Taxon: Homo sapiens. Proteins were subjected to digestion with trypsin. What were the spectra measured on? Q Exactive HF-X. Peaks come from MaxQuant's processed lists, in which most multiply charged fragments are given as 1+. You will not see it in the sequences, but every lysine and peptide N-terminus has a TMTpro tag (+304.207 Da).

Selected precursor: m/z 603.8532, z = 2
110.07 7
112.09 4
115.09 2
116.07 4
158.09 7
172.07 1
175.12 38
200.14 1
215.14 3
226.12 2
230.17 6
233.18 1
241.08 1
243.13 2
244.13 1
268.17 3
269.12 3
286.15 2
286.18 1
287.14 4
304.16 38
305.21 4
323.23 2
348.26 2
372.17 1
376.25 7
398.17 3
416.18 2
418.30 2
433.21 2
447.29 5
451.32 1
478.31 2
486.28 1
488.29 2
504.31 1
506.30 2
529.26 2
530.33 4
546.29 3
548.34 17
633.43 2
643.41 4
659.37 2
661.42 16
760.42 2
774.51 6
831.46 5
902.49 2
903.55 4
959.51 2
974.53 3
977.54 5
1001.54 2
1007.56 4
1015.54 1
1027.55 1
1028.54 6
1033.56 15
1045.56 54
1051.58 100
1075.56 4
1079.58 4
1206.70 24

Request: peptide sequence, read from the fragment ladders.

The precursor, m/z 603.8532 with charge state 2+, has neutral mass 1205.692 Da.

y series (read from the C-terminus; start 19.018, water plus a proton):
y1 175.12: +156.10 = R
y2 304.16: +129.04 = E
y3 433.21: +129.05 = E
y4 546.29: +113.08 = L/I
y5 659.37: +113.08 = L/I
y6 760.42: +101.05 = T
y7 831.46: +71.04 = A
Subtracting the last y ion from MH+: 375.24 = A with the terminal +304.21

Start at 1.007 (a proton) and follow the b series from the N-terminus:
b1 376.25: +375.24 = A with the terminal +304.21
b2 447.29: +71.04 = A
b3 548.34: +101.05 = T
b4 661.42: +113.08 = L/I
b5 774.51: +113.09 = L/I
b6 903.55: +129.04 = E
MH+ less water exceeds the last b ion by 285.14, corresponding to a gap that fits E + R, or V + W (order open)

matched_peptide = AATIIEER; calculated_mass = 1205.694 Da. The steps do not tell L from I, so the letters chosen there are not shown by the ladders.

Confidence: 0.99
Ion assignments: y1 175.12, y2 304.16, precursor 1206.70, b3 548.34, b4 661.42, y1-NH3 158.09, b1 376.25, b5 774.51, b2 447.29, y7 831.46, b6 903.55, b3-H2O 530.33, b4-H2O 643.41, whole tag 305.21, y2-NH3 287.14, imm. R-NH3 112.09, internal ATI-H2O 268.17, y4 546.29, y6 760.42, y2-H2O 286.15, a4 633.43, y5 659.37, y3 433.21, y3-NH3 416.18, a1 348.26, y4-NH3 529.26, internal ATI 286.18